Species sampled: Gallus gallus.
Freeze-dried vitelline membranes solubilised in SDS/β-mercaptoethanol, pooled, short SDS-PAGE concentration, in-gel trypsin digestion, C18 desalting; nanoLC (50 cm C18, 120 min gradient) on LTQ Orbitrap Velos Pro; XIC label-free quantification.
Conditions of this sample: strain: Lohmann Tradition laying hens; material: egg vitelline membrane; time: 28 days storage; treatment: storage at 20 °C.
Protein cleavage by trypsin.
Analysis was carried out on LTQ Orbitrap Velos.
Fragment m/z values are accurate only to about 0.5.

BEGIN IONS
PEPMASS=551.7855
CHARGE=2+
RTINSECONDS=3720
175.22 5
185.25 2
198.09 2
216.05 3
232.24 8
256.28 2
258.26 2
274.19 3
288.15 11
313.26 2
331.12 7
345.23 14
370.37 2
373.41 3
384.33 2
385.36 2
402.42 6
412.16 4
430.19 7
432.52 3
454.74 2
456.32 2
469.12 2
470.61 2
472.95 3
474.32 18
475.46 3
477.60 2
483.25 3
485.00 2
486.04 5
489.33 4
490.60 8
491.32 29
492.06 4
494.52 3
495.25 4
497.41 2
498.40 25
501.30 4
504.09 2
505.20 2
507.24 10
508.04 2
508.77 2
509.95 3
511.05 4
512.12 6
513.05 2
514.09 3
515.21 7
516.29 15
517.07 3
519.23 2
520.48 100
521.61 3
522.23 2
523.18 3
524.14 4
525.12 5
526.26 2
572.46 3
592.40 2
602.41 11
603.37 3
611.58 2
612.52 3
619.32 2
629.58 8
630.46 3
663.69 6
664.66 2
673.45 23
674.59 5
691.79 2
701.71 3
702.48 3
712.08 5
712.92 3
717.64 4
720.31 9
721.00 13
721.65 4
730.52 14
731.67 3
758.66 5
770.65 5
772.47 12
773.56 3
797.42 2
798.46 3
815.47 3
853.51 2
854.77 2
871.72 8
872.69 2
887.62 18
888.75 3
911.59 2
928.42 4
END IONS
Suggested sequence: (cam)-GTDVQAWIR, possible, 45% or (cam)-GTDVAQWIR, unlikely, 15%
The peaks leave doubt about the order of one residue pair.
Marked peaks, taking the likeliest candidate:
y1 175.22
y2 288.15
y3 474.32
y5 673.45
y6 772.47
y7 887.62
b2 216.05
b3 331.12
b4 430.19
b7 815.47
b8 928.42
b4-H2O 412.16
b7-H2O 797.42
b7-NH3 798.46
y3 iso1 475.46
y5 iso1 674.59
y6 iso1 773.56
y7 iso1 888.75